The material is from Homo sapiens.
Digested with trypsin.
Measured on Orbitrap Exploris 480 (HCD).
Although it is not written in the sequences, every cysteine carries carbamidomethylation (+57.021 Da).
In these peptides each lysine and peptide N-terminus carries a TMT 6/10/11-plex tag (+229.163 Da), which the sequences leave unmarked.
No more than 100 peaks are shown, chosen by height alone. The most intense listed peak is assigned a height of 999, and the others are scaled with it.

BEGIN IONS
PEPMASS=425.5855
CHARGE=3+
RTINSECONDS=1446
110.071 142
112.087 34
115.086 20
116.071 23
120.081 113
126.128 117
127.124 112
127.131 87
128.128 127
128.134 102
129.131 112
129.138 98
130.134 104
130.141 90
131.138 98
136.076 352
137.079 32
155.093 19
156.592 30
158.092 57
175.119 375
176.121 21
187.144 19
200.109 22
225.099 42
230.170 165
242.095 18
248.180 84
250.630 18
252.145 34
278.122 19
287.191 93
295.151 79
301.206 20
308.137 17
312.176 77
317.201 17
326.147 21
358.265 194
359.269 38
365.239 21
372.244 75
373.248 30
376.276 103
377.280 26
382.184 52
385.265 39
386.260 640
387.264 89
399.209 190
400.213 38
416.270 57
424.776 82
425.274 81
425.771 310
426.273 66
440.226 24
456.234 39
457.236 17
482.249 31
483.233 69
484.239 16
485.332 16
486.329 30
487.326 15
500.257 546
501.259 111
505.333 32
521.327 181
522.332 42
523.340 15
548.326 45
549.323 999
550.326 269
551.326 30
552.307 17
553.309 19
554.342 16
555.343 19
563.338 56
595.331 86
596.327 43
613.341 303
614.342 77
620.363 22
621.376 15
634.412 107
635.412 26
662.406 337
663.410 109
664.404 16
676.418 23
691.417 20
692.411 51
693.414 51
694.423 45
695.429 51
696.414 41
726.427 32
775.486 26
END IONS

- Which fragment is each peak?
  175.119 y1
312.176 y2
156.592 y2++
399.209 y3
200.109 y3++
500.257 y4
250.630 y4++
613.341 y5
726.427 y6
287.191 b1
386.260 b2
549.323 b3
662.406 b4
775.486 b5
158.092 y1-NH3
295.151 y2-NH3
382.184 y3-NH3
482.249 y4-H2O
483.233 y4-NH3
595.331 y5-H2O
358.265 a2
521.327 a3
634.412 a4
225.099 internal SH
308.137 internal TSH-H2O
326.147 internal TSH
110.071 imm H
112.087 imm R-NH3
136.076 imm Y
230.170 tag ion
126.128 reporter ion
127.124 reporter ion
127.131 reporter ion
128.128 reporter ion
128.134 reporter ion
129.131 reporter ion
129.138 reporter ion
130.134 reporter ion
130.141 reporter ion
131.138 reporter ion
137.079 imm Y 13C
176.121 y1 13C
359.269 a2 13C
387.264 b2 13C
400.213 y3 13C
484.239 y4-NH3 13C
501.259 y4 13C
522.332 a3 13C
523.340 a3 13C2
550.326 b3 13C
551.326 b3 13C2
614.342 y5 13C
635.412 a4 13C
663.410 b4 13C

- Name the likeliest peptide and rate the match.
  {"GVYLLTSHR": "near certain, 99%"}